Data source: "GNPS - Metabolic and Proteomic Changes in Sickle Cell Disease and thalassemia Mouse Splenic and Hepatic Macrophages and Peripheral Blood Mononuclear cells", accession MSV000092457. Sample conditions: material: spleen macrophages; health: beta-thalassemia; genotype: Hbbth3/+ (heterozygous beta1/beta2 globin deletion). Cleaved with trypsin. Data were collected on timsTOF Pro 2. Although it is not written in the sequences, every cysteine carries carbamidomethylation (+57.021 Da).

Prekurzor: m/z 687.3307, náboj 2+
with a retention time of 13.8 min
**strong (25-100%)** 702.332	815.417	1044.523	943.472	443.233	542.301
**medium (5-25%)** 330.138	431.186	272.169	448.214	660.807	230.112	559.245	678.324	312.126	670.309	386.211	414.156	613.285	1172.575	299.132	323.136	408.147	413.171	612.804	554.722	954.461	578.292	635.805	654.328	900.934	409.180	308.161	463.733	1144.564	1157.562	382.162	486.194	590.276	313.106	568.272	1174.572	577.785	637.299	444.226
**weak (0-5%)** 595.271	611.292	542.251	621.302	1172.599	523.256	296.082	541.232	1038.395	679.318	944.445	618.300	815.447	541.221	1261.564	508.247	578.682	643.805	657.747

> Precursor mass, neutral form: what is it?
The expression (m/z − 1.00728) × 2 evaluates to 1372.647 Da.

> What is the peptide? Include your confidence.
NSQTQICVGNPR - 99%

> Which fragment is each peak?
{"y6": 702.33, "y7": 815.42, "y9": 1044.52, "y8": 943.47, "y4": 443.23, "y5": 542.30, "b3": 330.14, "b4": 431.19, "y2": 272.17, "int QT": 230.11, "b5": 559.25, "parent-H2O^2": 678.32, "b3-H2O": 312.13, "y3": 386.21, "b4-NH3": 414.16, "y10": 1172.58, "b4-H2O": 413.17, "y10-H2O^2": 577.79, "y11-H2O^2": 621.30, "b5-H2O": 541.23}

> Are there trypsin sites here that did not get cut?
None were missed.

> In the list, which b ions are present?
b3, b4 and b5.

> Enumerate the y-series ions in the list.
y2, y3, y4, y5, y6, y7, y8, y9 and y10.

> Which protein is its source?
Cathepsin G (Ctsg, P28293), residues 180 to 191.